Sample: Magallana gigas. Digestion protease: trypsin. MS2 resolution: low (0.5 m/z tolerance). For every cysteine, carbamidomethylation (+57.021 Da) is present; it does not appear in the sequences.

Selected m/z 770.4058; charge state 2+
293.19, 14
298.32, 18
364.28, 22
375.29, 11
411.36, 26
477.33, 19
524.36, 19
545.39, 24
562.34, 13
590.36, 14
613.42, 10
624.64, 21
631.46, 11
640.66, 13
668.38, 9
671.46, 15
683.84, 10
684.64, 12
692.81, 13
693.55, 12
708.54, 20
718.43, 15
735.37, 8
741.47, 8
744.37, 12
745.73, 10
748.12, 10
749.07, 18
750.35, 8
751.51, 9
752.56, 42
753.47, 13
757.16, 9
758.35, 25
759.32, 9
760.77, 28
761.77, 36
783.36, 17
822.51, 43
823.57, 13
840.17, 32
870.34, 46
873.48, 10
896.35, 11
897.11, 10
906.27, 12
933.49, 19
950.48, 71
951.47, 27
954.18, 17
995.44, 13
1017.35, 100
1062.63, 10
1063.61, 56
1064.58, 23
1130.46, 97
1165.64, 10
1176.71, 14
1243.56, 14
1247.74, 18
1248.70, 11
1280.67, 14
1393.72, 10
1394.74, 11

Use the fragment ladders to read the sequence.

In neutral form, the 2+ precursor at m/z 770.4058 has a mass of 1538.797 Da.

Reading from the C-terminal end, the y series starts at water plus a proton (19.018):
y? 375.29: +356.27 = residues left unassigned
y? 545.39: +170.10 = a gap consistent with A + V, or G + L/I
y? 708.54: +163.15 = Y
y? 822.51: +113.97 = N
y? 950.48: +127.97 = K/Q
y? 1063.61: +113.13 = L/I
y? 1176.71: +113.10 = L/I
y? 1247.74: +71.03 = A
Beyond the last y ion, up to the whole peptide (MH+): 292.06 = a gap consistent with E + Y

b series | from N-terminus | start H+ (1.007):
b2 293.19: +292.18 = a gap consistent with E + Y
b3 364.28: +71.09 = A
b4 477.33: +113.05 = L/I
b5 590.36: +113.03 = L/I
b6 718.43: +128.07 = K/Q
b8 995.44: +277.01 = a gap consistent with N + Y
b10 1165.64: +170.20 = a gap consistent with A + V, or G + L/I
b11 1280.67: +115.03 = D
b12 1393.72: +113.05 = L/I
Last b ion to whole peptide (MH+, less water): 128.07 = K/Q

Result: [gap 292.18]ALL(K/Q)NY[gap 170.20]DL(K/Q), incomplete where a mass is shown. L stands for leucine or isoleucine, which have the same mass.

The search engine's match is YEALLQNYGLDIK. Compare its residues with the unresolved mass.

- YE: calculated 292.106, observed 292.18
- GL: calculated 170.106, observed 170.20
Its calculated mass is 1538.798 Da, and the precursor gives 1538.797.

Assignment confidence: 0.99
What each peak is:
375.29 y3
545.39 y5
708.54 y6
822.51 y7
950.48 y8
1063.61 y9
1176.71 y10
1247.74 y11
624.64 y11^2
293.19 b2
364.28 b3
477.33 b4
590.36 b5
718.43 b6
995.44 b8
1165.64 b10
1280.67 b11
1393.72 b12
933.49 y8-NH3
562.34 a5
761.77 precursor-H2O^2
823.57 y7 iso1
951.47 y8 iso1
1064.58 y9 iso1
1248.70 y11 iso1
1394.74 b12 iso1